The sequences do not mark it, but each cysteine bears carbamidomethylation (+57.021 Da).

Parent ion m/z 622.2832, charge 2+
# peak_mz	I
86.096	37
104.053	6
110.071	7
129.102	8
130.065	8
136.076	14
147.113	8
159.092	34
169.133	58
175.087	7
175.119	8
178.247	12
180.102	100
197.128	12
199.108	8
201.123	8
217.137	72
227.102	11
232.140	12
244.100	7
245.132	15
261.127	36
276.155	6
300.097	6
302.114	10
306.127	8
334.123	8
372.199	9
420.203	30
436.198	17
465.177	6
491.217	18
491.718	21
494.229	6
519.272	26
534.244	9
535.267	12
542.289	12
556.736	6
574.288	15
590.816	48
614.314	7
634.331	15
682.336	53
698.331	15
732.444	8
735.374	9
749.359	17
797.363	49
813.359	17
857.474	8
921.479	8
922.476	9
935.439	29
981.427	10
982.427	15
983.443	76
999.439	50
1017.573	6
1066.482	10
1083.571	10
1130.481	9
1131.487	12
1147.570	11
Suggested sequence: IM[Oxidation]WDYVGMGR (confidence 0.90); alternatively IMWDYVGM[Oxidation]GR (confidence 0.10)
Chemical formula: C55H82N14O15S2; Mass error: -0.6 ppm; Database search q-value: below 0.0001; Protein's organism: Prevotella intermedia
Marked peaks (best match): 983.443 [y8] | 682.336 [y6] | 797.363 [y7] | 86.096 [imm L/I] | 261.127 [b2] | 159.092 [imm W] | 420.203 [y4] | 519.272 [y5] | 136.076 [imm Y] | 197.128 [b2-CH4SO] | 232.140 [y2] | 1066.482 [y9-CH4SO] | 1130.481 [y9] | 175.119 [y1] | 104.053 [imm M] | 556.736 [y9-H2O++] | 465.177 [int. WDY]

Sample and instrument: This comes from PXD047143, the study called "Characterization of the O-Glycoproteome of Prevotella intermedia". Biological source: Prevotella intermedia ATCC 25611 = DSM 20706. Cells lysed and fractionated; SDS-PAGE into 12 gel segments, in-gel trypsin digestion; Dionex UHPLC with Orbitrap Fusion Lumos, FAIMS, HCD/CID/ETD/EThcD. The sample: strain: ATCC 25611. Digested with trypsin. Recorded on Orbitrap Fusion Lumos.